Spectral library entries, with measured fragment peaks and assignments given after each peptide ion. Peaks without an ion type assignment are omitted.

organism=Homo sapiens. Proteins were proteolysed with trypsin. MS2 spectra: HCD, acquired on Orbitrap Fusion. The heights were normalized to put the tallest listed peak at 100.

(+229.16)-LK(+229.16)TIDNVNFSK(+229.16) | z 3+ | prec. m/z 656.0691
    <120.081, 18> imm. F
    <230.170, 67> whole tag
    <376.276, 42> y1
    <401.284, 17> b3^2
    <457.826, 13> b4^2
    <463.308, 47> y2
    <515.339, 100> b5^2
    <572.360, 77> b6^2
    <610.377, 37> y3
    <621.896, 33> b7^2
    <650.065, 18> precursor-18^3
    <650.396, 75> precursor-17^3
    <678.917, 41> b8^2
    <724.420, 64> y4
    <752.452, 10> b9^2
    <752.951, 11> b9^2 isotope
    <812.481, 11> y10^2
    <937.532, 43> y6
    <1052.556, 18> y7
    <1143.712, 12> b6
P(correct): 0.99

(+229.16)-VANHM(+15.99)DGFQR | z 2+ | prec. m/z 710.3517
    <175.119, 5> y1
    <230.170, 9> whole tag
    <301.243, 7> a1
    <329.238, 6> b1
    <400.275, 3> b2
    <486.324, 2> a3
    <507.267, 23> y4
    <514.318, 4> b3
    <623.382, 10> a4
    <651.378, 3> b4
    <678.355, 100> precursor-64^2
    <701.350, 2> precursor-18^2
    <701.844, 4> precursor-17^2
    <842.391, 2> y7-64
    <849.441, 11> b6-64
    <913.440, 4> b6
    <956.432, 3> y8-64
    <1027.469, 8> y9-64
    <1091.467, 2> y9
P(correct): 0.99

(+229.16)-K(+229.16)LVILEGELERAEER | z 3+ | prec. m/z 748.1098
    <175.119, 41> y1
    <230.170, 37> whole tag
    <304.161, 52> y2
    <330.675, 16> y5^2
    <400.294, 17> b3^2
    <451.738, 13> y7^2
    <456.836, 12> b4^2
    <544.769, 32> y9^2
    <742.439, 100> precursor-17^3
    <828.459, 12> y14^2
    <970.086, 64> b13^2
    <1034.609, 35> b14^2
    <1154.784, 12> b6
P(correct): 0.99

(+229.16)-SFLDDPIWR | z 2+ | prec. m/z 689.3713
    <120.081, 3> imm. F
    <159.092, 6> imm. W
    <175.119, 11> y1
    <230.170, 12> whole tag
    <289.207, 2> a1
    <317.202, 6> b1
    <344.171, 8> y2-17
    <361.198, 2> y2
    <436.274, 2> a2
    <464.271, 5> b2
    <549.360, 1> a3
    <553.324, 2> y4-18
    <554.309, 5> y4-17
    <571.335, 100> y4
    <577.354, 5> b3
    <686.362, 8> y5
    <692.381, 19> b4
    <789.395, 2> b5-18
    <801.388, 2> y6
    <807.409, 78> b5
    <904.462, 3> b6
    <914.477, 1> y7
    <989.553, 3> a7
    <1017.546, 8> b7
    <1061.538, 3> y8
P(correct): 0.99